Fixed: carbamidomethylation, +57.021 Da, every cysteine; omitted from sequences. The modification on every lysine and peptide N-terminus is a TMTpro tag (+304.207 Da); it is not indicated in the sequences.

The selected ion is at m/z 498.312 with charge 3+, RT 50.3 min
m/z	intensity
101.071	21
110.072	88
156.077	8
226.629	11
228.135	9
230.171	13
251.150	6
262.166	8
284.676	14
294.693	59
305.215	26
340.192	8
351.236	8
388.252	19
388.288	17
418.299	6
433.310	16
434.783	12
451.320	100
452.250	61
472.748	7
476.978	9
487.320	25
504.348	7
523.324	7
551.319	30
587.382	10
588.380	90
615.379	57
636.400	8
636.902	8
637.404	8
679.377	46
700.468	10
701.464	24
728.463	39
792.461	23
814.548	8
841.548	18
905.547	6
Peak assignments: 101.071 = imm Q, 110.072 = imm H, 228.135 = internal-VQ, 251.150 = internal-LH, 294.693 = y2^2, 305.215 = cleaved tag, 351.236 = y3^2, 433.310 = y1-H2O, 451.320 = y1, 452.250 = b1, 476.978 = p-CH4SO^3, 487.320 = b2-CH4SO, 523.324 = a2, 551.319 = b2, 588.380 = y2, 615.379 = b3-CH4SO, 679.377 = b3, 701.464 = y3, 728.463 = b4-CH4SO, 792.461 = b4, 814.548 = y4, 841.548 = b5-CH4SO, 905.547 = b5
Match: M[Oxidation]VQLLHK, likely

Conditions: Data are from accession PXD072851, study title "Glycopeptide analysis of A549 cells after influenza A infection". Cleavage enzyme: trypsin. These are HCD spectra.